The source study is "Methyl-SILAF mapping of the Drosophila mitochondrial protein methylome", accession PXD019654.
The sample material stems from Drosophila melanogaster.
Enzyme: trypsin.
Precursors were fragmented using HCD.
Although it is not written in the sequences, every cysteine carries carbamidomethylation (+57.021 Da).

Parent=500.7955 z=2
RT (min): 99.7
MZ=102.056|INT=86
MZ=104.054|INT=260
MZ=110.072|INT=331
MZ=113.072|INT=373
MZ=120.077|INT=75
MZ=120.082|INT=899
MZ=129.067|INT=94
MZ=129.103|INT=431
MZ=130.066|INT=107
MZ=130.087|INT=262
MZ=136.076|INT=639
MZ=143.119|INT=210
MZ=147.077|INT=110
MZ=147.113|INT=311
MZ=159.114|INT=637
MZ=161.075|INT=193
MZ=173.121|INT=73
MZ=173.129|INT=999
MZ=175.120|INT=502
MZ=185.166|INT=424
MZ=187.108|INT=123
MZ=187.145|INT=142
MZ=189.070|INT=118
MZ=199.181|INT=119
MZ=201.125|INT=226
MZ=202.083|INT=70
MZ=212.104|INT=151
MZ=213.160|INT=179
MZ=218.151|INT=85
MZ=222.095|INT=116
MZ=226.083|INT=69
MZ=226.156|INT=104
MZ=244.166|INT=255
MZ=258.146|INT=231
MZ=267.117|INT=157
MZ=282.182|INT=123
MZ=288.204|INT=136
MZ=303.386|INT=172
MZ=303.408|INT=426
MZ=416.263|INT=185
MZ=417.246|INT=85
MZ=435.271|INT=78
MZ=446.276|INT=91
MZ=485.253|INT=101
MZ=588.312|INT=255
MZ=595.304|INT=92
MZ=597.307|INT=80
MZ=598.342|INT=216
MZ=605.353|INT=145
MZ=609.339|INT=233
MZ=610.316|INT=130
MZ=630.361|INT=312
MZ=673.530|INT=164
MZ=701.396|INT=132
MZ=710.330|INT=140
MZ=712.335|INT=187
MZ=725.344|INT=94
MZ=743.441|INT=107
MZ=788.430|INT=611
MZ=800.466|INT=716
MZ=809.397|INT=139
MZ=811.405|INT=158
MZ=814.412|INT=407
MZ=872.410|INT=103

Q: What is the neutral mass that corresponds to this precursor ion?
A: Using (m/z − 1.00728) × 2, the mass is 999.576 Da.

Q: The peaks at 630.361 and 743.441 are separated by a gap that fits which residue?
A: Subtraction gives 113.080, which matches the residue mass of leucine or isoleucine (L/I) (113.084).

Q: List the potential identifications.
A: SLGLNVELR
Est. probability: 90%

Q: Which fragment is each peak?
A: 102.056 Imm-E, 173.129 a2, 175.120 y1, 201.125 b2, 258.146 b3, 288.204 y2, 417.246 y3, 630.361 y5, 743.441 y6, 800.466 y7
Likely co-fragmented peptide: GMVDCFIR (2+), giving 189.070 b2, 435.271 y3, 595.304 y4, 710.330 y5, 809.397 y6